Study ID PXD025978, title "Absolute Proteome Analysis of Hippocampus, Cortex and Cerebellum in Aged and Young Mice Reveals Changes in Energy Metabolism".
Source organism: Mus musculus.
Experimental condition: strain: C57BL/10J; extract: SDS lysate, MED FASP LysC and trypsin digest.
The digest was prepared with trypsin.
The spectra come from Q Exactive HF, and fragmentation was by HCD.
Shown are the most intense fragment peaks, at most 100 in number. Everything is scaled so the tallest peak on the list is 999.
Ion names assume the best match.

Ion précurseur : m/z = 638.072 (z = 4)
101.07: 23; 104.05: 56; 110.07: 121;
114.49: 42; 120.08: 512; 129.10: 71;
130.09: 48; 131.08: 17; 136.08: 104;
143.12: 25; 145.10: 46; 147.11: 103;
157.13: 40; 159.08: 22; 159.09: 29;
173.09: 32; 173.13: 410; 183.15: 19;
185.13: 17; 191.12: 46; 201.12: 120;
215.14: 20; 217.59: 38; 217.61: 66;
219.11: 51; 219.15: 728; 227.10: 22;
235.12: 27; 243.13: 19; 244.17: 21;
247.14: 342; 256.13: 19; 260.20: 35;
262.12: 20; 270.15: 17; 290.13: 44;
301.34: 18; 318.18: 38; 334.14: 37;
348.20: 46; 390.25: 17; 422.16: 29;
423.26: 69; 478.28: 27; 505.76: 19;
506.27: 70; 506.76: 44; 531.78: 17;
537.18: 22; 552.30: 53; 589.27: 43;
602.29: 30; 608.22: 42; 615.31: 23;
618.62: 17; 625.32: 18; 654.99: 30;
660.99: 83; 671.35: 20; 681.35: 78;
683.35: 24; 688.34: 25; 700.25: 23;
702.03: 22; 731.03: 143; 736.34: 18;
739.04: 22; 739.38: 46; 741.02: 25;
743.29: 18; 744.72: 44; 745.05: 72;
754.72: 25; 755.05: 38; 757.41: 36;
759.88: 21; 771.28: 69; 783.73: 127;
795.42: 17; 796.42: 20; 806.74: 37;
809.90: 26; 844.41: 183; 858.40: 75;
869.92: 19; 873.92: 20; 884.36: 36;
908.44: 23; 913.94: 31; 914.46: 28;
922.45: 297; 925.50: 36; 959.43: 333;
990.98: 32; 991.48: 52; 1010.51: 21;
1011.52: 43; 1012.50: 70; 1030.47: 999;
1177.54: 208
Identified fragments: 147.11 (y1 +K); 390.25 (y3 +SR); 671.35 (y11^2+); 873.92 (y14^2+ +EFE); 922.45 (y15^2+ +P); 615.31 (y15^3+); 990.98 (y16^2+ +H); 660.99 (y16^3+); 731.03 (y18^3+ +PL); 754.72 (y19^3+ +A); 783.73 (y20^3+ +S); 201.12 (b2 +SL); 129.10 (y1-H2O); 130.09 (y1-NH3); 913.94 (y15-NH3^2+); 270.15 (b3-H2O); 869.92 (b15-NH3^2+); 173.13 (a2); 256.13 (int(SAP)); 348.20 (int(PLH)); 110.07 (imm H); 120.08 (imm F); 136.08 (imm Y); 755.05 (y19^3+ iso1); 991.48 (y16^2+ iso1)
Top hit: SLSAPLHPEFEEVYRFGAESRK, probability 90%
Modified residues: none
Molecular formula: C115H173N31O35
Monoisotopic mass: 2548.2710 Da
From protein: Coiled-coil domain-containing protein 92 (Ccdc92, Q8VDN4)
Residues whose order the peaks leave open: S1-L2, P5-L6, E9-E11, E12-E19, S20-R21
Probably mixed in: VFADYEEYIK, charge 2, m/z 638.81; its peaks: 247.14 (b2); 260.20 (y2); 318.18 (b3); 423.26 (y3); 552.30 (y4); 681.35 (y5); 844.41 (y6); 959.43 (y7); 1030.47 (y8); 1177.54 (y9)